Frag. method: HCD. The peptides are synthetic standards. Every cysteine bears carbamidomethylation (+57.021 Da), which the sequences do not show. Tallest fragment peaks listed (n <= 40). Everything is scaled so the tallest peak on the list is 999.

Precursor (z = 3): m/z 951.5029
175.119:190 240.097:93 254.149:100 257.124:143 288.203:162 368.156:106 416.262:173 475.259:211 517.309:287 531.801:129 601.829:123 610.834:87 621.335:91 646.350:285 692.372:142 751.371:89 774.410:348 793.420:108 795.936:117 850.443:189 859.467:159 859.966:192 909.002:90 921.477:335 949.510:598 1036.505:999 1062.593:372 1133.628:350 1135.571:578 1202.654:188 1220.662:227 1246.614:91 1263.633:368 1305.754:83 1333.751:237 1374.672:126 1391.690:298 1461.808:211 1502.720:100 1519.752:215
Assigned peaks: 175.119 y1, 288.203 y2, 416.262 y3, 517.309 y4, 646.350 y5, 774.410 y6, 921.477 y7, 1036.505 y8, 1135.571 y9, 1263.633 y10, 1391.690 y11, 1519.752 y12, 621.335 b5, 692.372 b6, 793.420 b7, 850.443 b8, 949.510 b9, 475.259 b9^2, 1062.593 b10, 531.801 b10^2, 1133.628 b11, 1220.662 b12, 610.834 b12^2, 1333.751 b13, 1461.808 b14, 859.467 b16^2, 909.002 b17^2, 1246.614 y10-NH3, 1374.672 y11-NH3, 1502.720 y12-NH3, 751.371 y12-H2O^2, 1202.654 b12-H2O, 601.829 b12-H2O^2, 1305.754 a13, 257.124 int QQ, 859.966 b16^2+i
ID: TRYSLATGVIASLQQQVDFQETQLR (0.99)
Mods: none
Theoretical neutral mass: 2851.4828 Da
Error: +1.4 ppm
Explained intensity: 95%
Bond coverage: 20 of 24
Measured neutral mass: 2851.487 Da